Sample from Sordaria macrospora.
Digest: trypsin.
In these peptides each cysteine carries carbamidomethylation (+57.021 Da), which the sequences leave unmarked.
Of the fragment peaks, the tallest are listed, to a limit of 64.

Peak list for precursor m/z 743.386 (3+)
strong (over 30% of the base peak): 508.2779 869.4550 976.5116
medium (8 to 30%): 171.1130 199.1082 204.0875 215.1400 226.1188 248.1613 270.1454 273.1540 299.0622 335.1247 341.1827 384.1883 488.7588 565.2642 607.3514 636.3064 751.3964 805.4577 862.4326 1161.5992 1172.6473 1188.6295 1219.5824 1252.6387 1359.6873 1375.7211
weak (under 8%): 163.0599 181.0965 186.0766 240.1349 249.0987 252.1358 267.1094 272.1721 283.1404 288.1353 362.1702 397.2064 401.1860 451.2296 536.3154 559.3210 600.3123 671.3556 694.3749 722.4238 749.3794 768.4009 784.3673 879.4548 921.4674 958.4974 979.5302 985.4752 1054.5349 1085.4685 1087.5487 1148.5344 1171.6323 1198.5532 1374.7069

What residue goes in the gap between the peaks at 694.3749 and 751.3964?
The separation is 57.0215, consistent with glycine (G) at residue mass 57.0215.

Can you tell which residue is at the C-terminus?
K = lysine.

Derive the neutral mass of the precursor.
2227.136 Da, calculated as (m/z − 1.00728) × 3.

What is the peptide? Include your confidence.
TPAAKPVGM(ox)PTGQPQGSVPYTK
ID confidence: near certain

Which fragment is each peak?
| m/z | ion |
|---|---|
| 171.11 | a2 |
| 181.10 | b2-H2O |
| 199.11 | b2 |
| 226.12 | int(QP) |
| 240.13 | int(PAA) |
| 248.16 | y2 |
| 252.14 | b3-H2O |
| 270.15 | b3 |
| 283.14 | int(GQP) |
| 341.18 | b4 |
| 362.17 | int(PYT) |
| 384.19 | int(PTGQ) |
| 401.19 | int(PVGM(ox)) |
| 488.76 | y9++ |
| 508.28 | y4 |
| 607.35 | y5 |
| 694.37 | y6 |
| 722.42 | b8 |
| 751.40 | y7 |
| 805.46 | b9-CH4SO |
| 862.43 | y8-NH3 |
| 869.46 | b9 |
| 879.45 | y8 |
| 958.50 | y9-H2O |
| 976.51 | y9 |
| 1087.55 | y10-NH3 |
| 1161.60 | y11 |
| 1252.64 | b13 |
| 1359.69 | y13 |